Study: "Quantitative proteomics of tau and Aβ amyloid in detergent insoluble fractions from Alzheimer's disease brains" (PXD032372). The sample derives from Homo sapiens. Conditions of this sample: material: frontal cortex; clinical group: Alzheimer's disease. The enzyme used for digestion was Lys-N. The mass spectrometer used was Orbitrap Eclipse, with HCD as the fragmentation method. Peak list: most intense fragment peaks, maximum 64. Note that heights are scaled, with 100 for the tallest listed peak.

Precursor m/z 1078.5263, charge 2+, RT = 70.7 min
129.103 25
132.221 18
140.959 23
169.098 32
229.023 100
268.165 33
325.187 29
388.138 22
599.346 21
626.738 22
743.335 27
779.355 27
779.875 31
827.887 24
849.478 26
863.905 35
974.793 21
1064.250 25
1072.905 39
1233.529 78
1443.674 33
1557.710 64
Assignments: 268.165 [internal PAV]; 325.187 [internal PIN]; 599.346 [y6]; 743.335 [b8]; 779.355 [b17 2+]; 827.887 [b18 2+]; 1233.529 [b14]; 1443.674 [b16]; 1557.710 [b17]
Proposed sequence: KEAAGGNDSSGATSPINPAVALE
Confidence: possible, 60%
Other possibilities: none found
Precursor neutral mass: 2155.038 Da